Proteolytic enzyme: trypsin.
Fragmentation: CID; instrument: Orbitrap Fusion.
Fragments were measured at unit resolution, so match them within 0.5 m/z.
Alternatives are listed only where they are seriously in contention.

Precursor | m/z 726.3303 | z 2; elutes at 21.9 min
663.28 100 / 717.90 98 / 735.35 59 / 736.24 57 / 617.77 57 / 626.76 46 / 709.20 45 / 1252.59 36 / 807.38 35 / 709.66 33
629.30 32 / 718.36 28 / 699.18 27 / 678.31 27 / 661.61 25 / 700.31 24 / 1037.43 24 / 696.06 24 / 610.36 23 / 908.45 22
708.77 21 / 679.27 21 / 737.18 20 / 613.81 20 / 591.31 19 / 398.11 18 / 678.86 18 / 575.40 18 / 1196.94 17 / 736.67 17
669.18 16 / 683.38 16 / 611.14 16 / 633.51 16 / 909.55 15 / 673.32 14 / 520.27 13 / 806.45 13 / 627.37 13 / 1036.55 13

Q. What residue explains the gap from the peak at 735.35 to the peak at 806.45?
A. Delta = 71.10; match: alanine (A) (residue mass 71.04).

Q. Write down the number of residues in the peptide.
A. A total of 15 residues.

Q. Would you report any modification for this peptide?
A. No, none.

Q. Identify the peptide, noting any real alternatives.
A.
- TVGGTETAGSAEESR, 99%

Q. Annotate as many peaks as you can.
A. 520.27: y4+, 591.31: y5+, 678.31: y6+, 735.35: y7+, 806.45: y8+, 1036.55: y10+, 626.76: y13++, 398.11: b5-H2O+

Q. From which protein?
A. Uncharacterized protein (AB1Y20_002066, A0AB34J9B3), residues 366 to 380.